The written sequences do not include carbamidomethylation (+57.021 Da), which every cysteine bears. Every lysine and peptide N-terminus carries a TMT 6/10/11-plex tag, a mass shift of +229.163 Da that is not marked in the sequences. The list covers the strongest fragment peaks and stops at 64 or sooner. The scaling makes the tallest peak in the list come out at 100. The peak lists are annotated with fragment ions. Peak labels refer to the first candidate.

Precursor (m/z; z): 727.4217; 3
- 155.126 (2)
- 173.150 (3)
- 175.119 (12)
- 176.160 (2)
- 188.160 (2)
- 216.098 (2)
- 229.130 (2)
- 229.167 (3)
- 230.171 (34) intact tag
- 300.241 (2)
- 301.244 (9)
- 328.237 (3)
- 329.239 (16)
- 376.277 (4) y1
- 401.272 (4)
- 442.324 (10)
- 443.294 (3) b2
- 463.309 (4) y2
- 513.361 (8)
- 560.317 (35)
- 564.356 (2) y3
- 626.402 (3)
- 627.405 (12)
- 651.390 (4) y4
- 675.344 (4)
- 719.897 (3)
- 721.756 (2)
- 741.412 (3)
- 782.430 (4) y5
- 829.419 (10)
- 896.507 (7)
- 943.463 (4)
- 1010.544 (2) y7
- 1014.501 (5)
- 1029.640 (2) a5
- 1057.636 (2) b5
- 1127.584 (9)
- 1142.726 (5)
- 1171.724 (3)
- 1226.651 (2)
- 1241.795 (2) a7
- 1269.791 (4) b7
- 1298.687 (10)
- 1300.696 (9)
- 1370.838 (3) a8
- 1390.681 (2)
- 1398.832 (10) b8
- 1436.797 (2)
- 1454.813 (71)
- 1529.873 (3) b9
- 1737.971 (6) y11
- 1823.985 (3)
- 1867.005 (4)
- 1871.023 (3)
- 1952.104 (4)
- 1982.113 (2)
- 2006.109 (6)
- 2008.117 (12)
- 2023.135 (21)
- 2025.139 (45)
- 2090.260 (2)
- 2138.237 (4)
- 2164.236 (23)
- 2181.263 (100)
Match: GRPCKIVEMSTSK
Conf.: 0.90
Monoisotopic mass: 2179.2426 Da
Explained intensity: 15%
Backbone bonds with an ion: 9 of 12
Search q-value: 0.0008
Precursor neutral mass: 2179.243 Da

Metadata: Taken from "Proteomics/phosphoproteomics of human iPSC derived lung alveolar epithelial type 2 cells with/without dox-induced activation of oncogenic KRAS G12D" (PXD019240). The sample was obtained from Homo sapiens. Experimental condition: strain: iPSC line with NKX2-1 GFP and SFTPC tdTomato reporters; material: iPSC-derived alveolar epithelial type 2 cells; genotype: doxycycline-inducible KRAS G12D in AAVS1; extract: whole proteome; tmt mix: doxycycline vs vehicle. The proteins underwent trypsin digestion. Mass spectrometer: Q Exactive HF-X. Charge deconvolution was applied to those fragments whose charge was readable.